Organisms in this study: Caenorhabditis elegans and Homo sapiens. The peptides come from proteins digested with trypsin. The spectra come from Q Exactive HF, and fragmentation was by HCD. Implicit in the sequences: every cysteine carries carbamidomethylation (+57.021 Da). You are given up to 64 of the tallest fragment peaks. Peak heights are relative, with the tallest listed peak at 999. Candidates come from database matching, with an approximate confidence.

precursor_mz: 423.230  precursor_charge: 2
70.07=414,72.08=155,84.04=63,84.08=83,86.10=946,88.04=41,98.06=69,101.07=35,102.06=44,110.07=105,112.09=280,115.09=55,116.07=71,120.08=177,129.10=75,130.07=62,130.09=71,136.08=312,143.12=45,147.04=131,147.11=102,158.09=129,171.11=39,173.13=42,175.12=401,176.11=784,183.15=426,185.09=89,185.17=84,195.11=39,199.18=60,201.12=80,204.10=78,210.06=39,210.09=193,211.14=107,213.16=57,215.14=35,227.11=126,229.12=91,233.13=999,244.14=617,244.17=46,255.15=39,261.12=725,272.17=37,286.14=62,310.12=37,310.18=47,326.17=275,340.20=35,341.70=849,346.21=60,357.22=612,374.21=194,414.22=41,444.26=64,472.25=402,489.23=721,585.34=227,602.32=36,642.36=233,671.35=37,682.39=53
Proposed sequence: YPLEPAR
Reliability: more likely than not
Measured neutral mass: 844.445 Da
Annotation: Imm-P = 70.07 | Imm-E-18 = 84.04 | Imm-L/I = 86.10 | Imm-E = 102.06 | Imm-R-17 = 112.09 | Imm-Y = 136.08 | y1-17 = 158.09 | y1 = 175.12 | int PL-28 = 183.15 | int PL = 211.14 | a2 = 233.13 | b2 = 261.12 | y6^2+ = 341.70 | a3 = 346.21 | b3 = 374.21 | precursor-18^2+ = 414.22 | y4 = 472.25 | y5 = 585.34 | y6 = 682.39